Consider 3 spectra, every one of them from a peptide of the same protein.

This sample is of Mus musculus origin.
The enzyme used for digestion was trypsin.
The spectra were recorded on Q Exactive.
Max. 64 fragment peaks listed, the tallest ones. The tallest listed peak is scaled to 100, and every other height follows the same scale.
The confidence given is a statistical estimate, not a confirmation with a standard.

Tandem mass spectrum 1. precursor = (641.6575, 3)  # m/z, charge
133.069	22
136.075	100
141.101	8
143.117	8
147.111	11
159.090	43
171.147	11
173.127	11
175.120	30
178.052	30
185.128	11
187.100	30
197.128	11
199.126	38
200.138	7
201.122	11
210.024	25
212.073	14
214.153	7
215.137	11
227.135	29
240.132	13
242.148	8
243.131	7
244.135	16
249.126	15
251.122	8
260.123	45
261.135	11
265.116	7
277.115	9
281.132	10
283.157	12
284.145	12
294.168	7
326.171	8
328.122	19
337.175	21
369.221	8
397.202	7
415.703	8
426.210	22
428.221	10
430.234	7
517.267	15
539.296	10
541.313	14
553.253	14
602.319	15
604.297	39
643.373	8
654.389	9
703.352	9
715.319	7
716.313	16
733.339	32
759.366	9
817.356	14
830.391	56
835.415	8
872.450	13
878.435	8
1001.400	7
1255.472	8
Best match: QIWLLFEYPESSSPAR - 99%
Identified fragments:
- imm. Y, 136.08
- y8, 830.39
- imm. W, 159.09
- y6, 604.30
- y7, 733.34
- y7-17, 716.31
- y5, 517.27
- b4, 541.31
- b3, 428.22
- b5, 654.39
- b2, 242.15
- y8^2, 415.70
- y4, 430.23
- a2, 214.15

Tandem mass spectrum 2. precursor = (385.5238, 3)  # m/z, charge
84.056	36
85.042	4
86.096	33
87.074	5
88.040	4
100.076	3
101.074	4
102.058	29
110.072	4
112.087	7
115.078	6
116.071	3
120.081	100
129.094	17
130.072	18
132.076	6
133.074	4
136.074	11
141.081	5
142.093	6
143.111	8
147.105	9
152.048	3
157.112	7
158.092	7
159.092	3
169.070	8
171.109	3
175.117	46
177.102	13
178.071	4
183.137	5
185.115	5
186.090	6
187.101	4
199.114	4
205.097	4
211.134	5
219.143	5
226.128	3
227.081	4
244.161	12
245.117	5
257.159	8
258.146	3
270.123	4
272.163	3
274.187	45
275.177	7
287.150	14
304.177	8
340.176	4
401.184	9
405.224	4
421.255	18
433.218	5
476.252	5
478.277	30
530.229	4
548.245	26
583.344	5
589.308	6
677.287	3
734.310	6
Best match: FREDEGFVR - 99%
Identified fragments:
- imm. F, 120.08
- y1, 175.12
- y2, 274.19
- y4, 478.28
- b4, 548.25
- y3, 421.26
- b2-17, 287.15
- internal GF-28, 177.10
- y2-17, 257.16
- b2, 304.18
- y1-17, 158.09
- imm. R-17, 112.09
- b6, 734.31
- y5-18, 589.31
- y3^2, 211.13
- b3, 433.22
- internal GF, 205.10
- imm. D, 88.04
- a3, 405.22
- b5, 677.29

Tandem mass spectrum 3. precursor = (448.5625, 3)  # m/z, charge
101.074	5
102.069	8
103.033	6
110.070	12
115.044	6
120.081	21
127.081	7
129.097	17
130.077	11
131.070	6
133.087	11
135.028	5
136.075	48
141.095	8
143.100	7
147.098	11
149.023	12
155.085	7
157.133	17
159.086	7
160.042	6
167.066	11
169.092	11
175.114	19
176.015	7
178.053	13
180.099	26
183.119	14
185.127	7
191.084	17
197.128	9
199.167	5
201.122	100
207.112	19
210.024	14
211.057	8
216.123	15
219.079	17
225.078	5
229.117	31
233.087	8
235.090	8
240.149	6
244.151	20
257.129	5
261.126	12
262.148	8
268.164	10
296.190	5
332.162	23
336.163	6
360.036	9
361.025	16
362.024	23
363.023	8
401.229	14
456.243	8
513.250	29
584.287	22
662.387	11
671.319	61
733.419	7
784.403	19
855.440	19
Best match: DLIM[Oxidation]ALSAGGHSR - 99%
Identified fragments:
- a2, 201.12
- y7, 671.32
- b2, 229.12
- y5, 513.25
- internal IM[Oxidation]A, 332.16
- y6, 584.29
- y9, 855.44
- y8, 784.40
- imm. H, 110.07
- y2, 262.15
- y7^2, 336.16
- y5^2, 257.13

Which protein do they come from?
Potassium voltage-gated channel subfamily A member 4 (Kcna4, Q61423).

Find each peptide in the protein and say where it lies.
FREDEGFVR (270-278), QIWLLFEYPESSSPAR (293-308), DLIMALSAGGHSR (338-350).

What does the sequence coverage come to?
38 of 654 residues; coverage 6%.